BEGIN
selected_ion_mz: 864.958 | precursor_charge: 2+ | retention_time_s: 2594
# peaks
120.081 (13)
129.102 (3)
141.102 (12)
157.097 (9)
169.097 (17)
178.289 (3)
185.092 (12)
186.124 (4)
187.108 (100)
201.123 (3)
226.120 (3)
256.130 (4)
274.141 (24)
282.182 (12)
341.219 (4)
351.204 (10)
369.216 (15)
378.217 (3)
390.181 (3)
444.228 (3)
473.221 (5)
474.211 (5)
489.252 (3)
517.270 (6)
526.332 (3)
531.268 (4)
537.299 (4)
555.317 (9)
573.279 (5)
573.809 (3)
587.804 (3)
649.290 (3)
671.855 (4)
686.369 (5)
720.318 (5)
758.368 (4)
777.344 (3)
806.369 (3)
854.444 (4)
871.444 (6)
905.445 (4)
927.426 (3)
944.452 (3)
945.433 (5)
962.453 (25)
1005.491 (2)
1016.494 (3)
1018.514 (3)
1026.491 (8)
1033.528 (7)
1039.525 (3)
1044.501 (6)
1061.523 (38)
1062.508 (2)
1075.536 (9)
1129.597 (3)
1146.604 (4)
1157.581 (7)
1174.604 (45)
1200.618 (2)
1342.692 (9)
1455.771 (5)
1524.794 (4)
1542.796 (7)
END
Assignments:
120.081  Imm-F
129.102  a(2)
157.097  b(2)
169.097  y(2)-H2O
185.092  int(SP)
187.108  y(2)
201.123  int(LS)
256.130  y(3)-H2O
274.141  y(3)
282.182  int(LPA)
369.216  y(4)-H2O
473.221  b(9)-NH3(2+)
474.211  int(C(cam)AGK(cam))
489.252  b(5)
531.268  b(10)(2+)
537.299  y(6)-H2O
555.317  y(6)
587.804  b(11)(2+)
671.855  b(13)(2+)
720.318  b(7)
777.344  b(8)
944.452  b(9)-H2O
945.433  b(9)-NH3
962.453  b(9)
1033.528  a(10)
1044.501  b(10)-NH3
1061.523  b(10)
1146.604  a(11)
1157.581  b(11)-NH3
1174.604  b(11)
1342.692  b(13)
1455.771  b(14)
1524.794  b(15)-H2O
1542.796  b(15)
Call: VGFGQC(cam)AGK(cam)VLPALSPA - likely, 75%

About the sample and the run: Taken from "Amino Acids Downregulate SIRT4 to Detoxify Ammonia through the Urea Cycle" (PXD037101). Organism: Mus musculus. The sample: material: liver; extract: carbamyl-lysine peptide immunoenrichment. Digestion was done with trypsin. Acquisition details: instrument Orbitrap Fusion Lumos, fragmentation HCD.